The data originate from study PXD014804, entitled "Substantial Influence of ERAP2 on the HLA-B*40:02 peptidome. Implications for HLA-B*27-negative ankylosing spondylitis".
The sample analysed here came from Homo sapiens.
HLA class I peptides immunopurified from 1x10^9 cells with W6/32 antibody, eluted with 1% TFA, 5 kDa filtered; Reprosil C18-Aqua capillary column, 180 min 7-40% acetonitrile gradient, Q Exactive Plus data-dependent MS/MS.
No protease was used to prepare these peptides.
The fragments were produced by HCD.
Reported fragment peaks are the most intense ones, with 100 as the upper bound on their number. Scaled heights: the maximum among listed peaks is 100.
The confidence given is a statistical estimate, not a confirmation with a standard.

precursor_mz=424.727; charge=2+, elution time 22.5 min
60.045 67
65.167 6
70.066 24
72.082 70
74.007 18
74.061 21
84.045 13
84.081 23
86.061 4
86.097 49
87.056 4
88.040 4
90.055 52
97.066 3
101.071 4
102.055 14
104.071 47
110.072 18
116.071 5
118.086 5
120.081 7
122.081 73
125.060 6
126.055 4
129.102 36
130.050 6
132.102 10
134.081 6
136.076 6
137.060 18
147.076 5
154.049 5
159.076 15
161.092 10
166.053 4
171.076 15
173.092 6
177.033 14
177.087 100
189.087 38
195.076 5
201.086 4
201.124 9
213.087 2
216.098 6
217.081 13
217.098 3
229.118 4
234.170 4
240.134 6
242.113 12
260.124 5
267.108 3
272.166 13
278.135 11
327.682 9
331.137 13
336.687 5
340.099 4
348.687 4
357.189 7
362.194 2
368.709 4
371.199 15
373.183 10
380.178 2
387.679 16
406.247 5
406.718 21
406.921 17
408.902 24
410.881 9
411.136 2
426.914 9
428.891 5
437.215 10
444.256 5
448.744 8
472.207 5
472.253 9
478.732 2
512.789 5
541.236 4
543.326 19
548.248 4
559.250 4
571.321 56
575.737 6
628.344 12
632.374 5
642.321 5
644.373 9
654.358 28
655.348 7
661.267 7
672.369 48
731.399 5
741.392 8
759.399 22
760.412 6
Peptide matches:
1. SERVVTSA (99%)
Formula: C34H61N11O14 | Monoisotopic mass: 847.4399 Da | Bond coverage: 6 of 7 | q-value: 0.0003 | From protein: Clathrin interactor 1 (CLINT1, Q14677) | Location: 94-101 | Protein's organism: Homo sapiens | Observed mass: 847.439 Da | Order taken from the database: S1-E2
Peaks accounted for: 60.045 a1 | 72.082 immonium V | 74.061 immonium T | 84.045 immonium E-H2O | 90.055 y1 | 102.055 immonium E | 159.076 y2-H2O | 177.087 y2 | 189.087 a2 | 201.124 int. VT | 217.081 b2 | 260.124 y3-H2O | 278.135 y3 | 327.682 b6-H2O^2 | 336.687 b6^2 | 371.199 b7-H2O^2 | 373.183 b3 | 444.256 a4 | 472.253 b4 | 543.326 a5 | 571.321 b5 | 632.374 y6 | 644.373 a6 | 654.358 b6-H2O | 655.348 b6-NH3 | 672.369 b6 | 741.392 b7-H2O | 759.399 b7